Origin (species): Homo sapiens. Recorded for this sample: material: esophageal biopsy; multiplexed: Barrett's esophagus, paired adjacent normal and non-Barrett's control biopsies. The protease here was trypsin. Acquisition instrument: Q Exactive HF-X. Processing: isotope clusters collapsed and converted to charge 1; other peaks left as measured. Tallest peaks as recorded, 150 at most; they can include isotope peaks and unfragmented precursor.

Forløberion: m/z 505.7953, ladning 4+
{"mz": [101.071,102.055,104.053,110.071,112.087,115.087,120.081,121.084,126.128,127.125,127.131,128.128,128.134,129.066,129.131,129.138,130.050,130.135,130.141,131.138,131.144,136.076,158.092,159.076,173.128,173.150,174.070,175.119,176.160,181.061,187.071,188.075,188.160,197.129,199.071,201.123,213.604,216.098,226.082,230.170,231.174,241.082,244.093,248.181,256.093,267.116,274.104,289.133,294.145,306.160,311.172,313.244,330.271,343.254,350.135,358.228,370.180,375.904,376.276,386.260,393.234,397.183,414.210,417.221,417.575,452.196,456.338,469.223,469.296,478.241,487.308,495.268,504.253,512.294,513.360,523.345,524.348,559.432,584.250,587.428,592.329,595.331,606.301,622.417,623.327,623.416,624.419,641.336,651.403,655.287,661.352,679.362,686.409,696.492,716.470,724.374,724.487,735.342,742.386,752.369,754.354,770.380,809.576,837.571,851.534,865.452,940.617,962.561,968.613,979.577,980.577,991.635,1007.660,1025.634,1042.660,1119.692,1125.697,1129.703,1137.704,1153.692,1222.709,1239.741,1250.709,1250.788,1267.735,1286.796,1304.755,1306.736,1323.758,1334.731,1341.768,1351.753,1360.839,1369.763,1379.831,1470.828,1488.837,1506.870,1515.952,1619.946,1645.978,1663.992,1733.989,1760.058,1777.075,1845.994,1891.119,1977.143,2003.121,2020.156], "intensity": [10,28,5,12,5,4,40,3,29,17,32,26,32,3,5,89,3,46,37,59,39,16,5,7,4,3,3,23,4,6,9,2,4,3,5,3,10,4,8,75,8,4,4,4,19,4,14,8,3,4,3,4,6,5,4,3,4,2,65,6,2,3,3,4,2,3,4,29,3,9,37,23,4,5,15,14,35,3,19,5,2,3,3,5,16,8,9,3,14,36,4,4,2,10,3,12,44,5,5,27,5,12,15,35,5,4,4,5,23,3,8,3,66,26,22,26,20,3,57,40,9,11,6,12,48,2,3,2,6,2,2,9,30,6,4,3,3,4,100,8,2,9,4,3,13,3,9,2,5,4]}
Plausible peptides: {"ENLRQEIEK(+229.16)FQK(+229.16)": 0.99}
Modifications: a TMT 6/10/11-plex tag on K9 and a TMT 6/10/11-plex tag on K12; Molecular formula: C84[13C]8H152N22[15N]2O26; Theoretical neutral mass: 2019.1519 Da; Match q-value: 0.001; Protein match: Desmoplakin (DSP, P15924); Residues: 1778-1789; Organism: Homo sapiens; Precursor neutral mass: 2019.152 Da; Residues whose order the peaks leave open: R4-Q5, E8-K9, F10-Q11
Interpreted peaks: 101.071 imm Q, 102.055 a1, 112.087 imm R-NH3, 120.081 imm F, 121.084 imm F+i, 126.128 tag reporter, 127.125 tag reporter, 127.131 tag reporter, 128.128 tag reporter, 128.134 tag reporter, 129.131 tag reporter, 129.138 tag reporter, 130.135 tag reporter, 130.141 tag reporter, 131.138 tag reporter, 131.144 tag reporter, 216.098 a2, 226.082 b2-H2O, 230.170 intact tag, 231.174 intact tag+i, 244.093 b2, 376.276 y1, 414.210 internal RQE, 487.308 y2-NH3, 495.268 b4-H2O, 512.294 internal NLRQ, 623.327 b5-H2O, 641.336 b5, 651.403 y3, 742.386 a6, 752.369 b6-H2O, 770.380 b6, 865.452 b7-H2O, 991.635 y4-NH3, 1119.692 y5-H2O, 1137.704 y5, 1250.788 y6, 1341.768 a9, 1351.753 b9-H2O, 1369.763 b9, 1379.831 y7, 1645.978 y9-H2O, 1663.992 y9, 1760.058 y10-NH3, 1777.075 y10, 1891.119 y11, 2020.156 parent